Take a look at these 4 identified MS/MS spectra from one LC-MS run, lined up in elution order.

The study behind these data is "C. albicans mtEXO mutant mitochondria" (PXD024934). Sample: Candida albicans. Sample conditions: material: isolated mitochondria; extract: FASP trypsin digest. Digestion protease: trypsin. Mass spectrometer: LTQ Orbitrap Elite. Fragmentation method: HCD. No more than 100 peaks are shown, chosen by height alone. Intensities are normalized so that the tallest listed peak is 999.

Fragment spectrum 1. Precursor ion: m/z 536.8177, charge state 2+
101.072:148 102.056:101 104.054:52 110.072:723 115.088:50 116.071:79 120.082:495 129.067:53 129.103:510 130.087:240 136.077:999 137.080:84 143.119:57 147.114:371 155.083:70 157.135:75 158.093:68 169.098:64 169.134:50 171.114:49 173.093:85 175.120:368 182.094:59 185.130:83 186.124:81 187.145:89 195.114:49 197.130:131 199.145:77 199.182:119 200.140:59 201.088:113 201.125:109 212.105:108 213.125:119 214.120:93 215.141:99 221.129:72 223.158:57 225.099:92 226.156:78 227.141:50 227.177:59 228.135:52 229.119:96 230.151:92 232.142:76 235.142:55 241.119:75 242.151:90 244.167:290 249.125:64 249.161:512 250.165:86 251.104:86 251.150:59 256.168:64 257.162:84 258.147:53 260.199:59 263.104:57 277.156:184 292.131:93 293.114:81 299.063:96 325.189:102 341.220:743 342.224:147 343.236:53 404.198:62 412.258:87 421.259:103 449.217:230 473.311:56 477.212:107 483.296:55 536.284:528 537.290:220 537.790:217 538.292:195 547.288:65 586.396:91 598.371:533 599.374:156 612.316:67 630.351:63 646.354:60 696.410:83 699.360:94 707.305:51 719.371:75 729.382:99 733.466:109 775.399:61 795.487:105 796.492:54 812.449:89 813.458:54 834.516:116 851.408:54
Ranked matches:
1. IYVNVAAPPK at M+1 (99%)
Neutral mass: 1071.621 Da (M+1 peak)
Explained peaks: 129.103 -> y1-H2O, 130.087 -> y1-NH3, 136.077 -> immonium Y, 137.080 -> immonium Y M+1, 147.114 -> y1, 226.156 -> y2-H2O, 227.141 -> y2-NH3, 242.151 -> y5++, 244.167 -> y2, 249.161 -> a2, 250.165 -> a2 M+1, 277.156 -> b2, 341.220 -> y3, 342.224 -> y3 M+1, 412.258 -> y4, 483.296 -> y5, 696.410 -> y7

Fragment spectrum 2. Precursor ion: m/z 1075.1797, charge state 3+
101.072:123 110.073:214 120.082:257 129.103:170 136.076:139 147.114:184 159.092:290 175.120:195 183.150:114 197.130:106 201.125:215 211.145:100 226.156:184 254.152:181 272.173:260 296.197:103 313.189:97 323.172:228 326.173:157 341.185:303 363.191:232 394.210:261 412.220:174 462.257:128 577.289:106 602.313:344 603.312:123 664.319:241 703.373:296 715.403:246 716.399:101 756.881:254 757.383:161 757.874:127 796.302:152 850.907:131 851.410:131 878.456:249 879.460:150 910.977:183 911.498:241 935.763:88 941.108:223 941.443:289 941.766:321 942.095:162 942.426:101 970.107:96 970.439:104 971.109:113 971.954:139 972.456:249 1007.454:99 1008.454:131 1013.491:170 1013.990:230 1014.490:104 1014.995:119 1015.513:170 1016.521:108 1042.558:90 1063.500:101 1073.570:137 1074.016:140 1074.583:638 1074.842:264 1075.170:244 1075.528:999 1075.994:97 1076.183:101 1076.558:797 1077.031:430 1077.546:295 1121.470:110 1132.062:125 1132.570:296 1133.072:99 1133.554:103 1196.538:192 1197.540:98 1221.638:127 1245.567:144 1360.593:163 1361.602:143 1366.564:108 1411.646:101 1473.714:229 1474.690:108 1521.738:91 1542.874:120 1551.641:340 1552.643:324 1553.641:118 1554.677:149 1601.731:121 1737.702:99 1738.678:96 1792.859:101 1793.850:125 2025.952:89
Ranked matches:
1. LSLSPGC(cam)HTQDPLDVQLDDDHYIGC(cam)IPR at M+2 (90%)
Neutral mass: 3222.517 Da (M+2 peak)
Explained peaks: 101.072 -> immonium Q, 110.073 -> immonium H, 136.076 -> immonium Y, 175.120 -> y1, 201.125 -> b2, 272.173 -> y2, 296.197 -> b3-H2O, 326.173 -> DPL internal, 602.313 -> y5, 603.312 -> y5 M+1, 715.403 -> y6, 850.907 -> y14++, 851.410 -> y14++ M+1, 878.456 -> y7, 879.460 -> y7 M+1, 970.107 -> y25+++, 970.439 -> y25+++ M+1, 1013.491 -> y17++, 1013.990 -> y17++ M+1, 1014.490 -> y17++ M+2, 1014.995 -> y17++ M+3, 1015.513 -> y8, 1016.521 -> y8 M+1, 1063.500 -> b10-H2O, 1196.538 -> b11, 1197.540 -> b11 M+1, 1245.567 -> y10, 1360.593 -> y11, 1361.602 -> y11 M+1, 1601.731 -> y13, 2025.952 -> y17

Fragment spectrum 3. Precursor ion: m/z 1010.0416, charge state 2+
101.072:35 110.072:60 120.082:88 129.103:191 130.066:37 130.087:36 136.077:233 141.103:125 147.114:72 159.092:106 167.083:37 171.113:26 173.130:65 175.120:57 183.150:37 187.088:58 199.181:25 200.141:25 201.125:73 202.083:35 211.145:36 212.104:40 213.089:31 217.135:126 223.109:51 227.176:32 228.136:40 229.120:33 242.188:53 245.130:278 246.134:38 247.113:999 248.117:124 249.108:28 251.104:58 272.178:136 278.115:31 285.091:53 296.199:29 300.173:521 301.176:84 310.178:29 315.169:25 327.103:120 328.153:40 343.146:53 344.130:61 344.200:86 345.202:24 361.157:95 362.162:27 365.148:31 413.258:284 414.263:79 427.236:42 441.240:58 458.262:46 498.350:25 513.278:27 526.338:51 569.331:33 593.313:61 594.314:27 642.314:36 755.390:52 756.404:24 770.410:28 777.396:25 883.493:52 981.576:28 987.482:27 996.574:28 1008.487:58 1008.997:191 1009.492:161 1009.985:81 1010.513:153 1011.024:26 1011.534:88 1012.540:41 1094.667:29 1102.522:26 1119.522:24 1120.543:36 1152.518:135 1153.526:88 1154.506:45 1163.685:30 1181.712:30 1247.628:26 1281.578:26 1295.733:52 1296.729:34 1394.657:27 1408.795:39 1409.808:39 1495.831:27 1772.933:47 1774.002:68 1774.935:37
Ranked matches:
1. LWIIKPTELSNISYNPM (99%)
Neutral mass: 2018.069 Da
Peptide ends: one end was not made by the enzyme
Explained peaks: 136.077 -> immonium Y, 159.092 -> immonium W, 173.130 -> LS-CO internal, 199.181 -> II-CO internal, 200.141 -> NI-CO internal, 201.125 -> LS internal, 202.083 -> SN internal, 212.104 -> NP internal, 223.109 -> SY-CO internal, 227.176 -> II internal, 228.136 -> NI internal, 242.188 -> IK internal, 247.113 -> y2, 248.117 -> y2 M+1, 251.104 -> SY internal, 272.178 -> a2, 278.115 -> YN internal, 300.173 -> b2, 301.176 -> b2 M+1, 315.169 -> LSN internal, 328.153 -> PTE internal, 343.146 -> y3-H2O, 344.130 -> y3-NH3, 361.157 -> y3, 362.162 -> y3 M+1, 365.148 -> SYN internal, 413.258 -> b3, 414.263 -> b3 M+1, 526.338 -> b4, 642.314 -> PTELSN internal, 981.576 -> b8, 1094.667 -> b9, 1163.685 -> b10-H2O, 1181.712 -> b10, 1295.733 -> b11, 1296.729 -> b11 M+1, 1408.795 -> b12, 1409.808 -> b12 M+1, 1495.831 -> b13, 1772.933 -> b15

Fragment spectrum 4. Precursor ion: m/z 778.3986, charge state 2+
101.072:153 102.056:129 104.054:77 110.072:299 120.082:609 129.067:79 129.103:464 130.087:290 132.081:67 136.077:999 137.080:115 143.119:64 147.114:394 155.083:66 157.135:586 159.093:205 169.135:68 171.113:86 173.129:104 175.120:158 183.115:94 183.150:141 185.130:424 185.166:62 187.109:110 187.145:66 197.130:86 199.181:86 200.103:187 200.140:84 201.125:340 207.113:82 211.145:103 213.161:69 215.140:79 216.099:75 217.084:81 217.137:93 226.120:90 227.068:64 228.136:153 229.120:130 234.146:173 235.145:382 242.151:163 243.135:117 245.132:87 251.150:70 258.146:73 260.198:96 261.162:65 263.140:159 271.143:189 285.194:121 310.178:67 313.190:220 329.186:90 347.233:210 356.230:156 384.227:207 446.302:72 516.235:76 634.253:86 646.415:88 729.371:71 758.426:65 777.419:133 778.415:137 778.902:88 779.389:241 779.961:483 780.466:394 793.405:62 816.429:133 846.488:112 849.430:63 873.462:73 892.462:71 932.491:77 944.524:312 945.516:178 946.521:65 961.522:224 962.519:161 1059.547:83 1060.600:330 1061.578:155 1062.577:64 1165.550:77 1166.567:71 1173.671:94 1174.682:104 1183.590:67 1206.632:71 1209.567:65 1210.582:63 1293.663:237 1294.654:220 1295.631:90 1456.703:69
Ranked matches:
1. VYSFDPFIFALSK + a sodium ion in place of a proton (+21.982 Da) (site open) (90%)
Neutral mass: 1554.783 Da
Explained peaks: 120.082 -> immonium F, 129.103 -> y1-H2O, 130.087 -> y1-NH3, 136.077 -> immonium Y, 137.080 -> immonium Y M+1, 147.114 -> y1, 234.146 -> y2, 235.145 -> a2, 245.132 -> b2-H2O, 263.140 -> b2, 347.233 -> y3, 634.253 -> b5, 1059.547 -> y9, 1206.632 -> y10, 1209.567 -> b10, 1293.663 -> y11, 1456.703 -> y12